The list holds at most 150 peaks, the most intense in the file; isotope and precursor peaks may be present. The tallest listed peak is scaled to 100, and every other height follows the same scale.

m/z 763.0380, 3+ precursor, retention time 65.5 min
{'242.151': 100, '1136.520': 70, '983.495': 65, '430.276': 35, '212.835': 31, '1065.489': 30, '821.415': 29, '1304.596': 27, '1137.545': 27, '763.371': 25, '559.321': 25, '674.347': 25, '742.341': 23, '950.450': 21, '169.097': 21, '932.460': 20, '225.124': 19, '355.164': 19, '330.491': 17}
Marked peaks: 169.097 int PA, 225.124 b2-NH3, 242.151 b2, 355.164 int EQP, 430.276 y4, 559.321 y5, 674.347 y6, 821.415 y7, 932.460 y8-H2O, 950.450 y8, 983.495 b9, 1065.489 y9, 1136.520 y10, 1304.596 y12
Rank 1: LQAAERGEQPAADEFDEALAR
Posterior probability: 90%
Mods: none; Molecular formula: C96H151N29O36; Theoretical neutral mass: 2286.0877 Da; Precursor mass error: +2.0 ppm; Matched intensity: 80%; Cleavages seen: 9 of 20; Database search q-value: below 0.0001; Observed mass: 2286.092 Da; Order taken from the database: L1-Q2, A3-Q9, P10-A11, A18-R21

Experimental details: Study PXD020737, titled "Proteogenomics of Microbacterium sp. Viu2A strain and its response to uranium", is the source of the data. Sample species: Microbacterium sp. Sample details: strain: Viu2A. Protease for the digest: trypsin. The measurements were made on Q Exactive HF.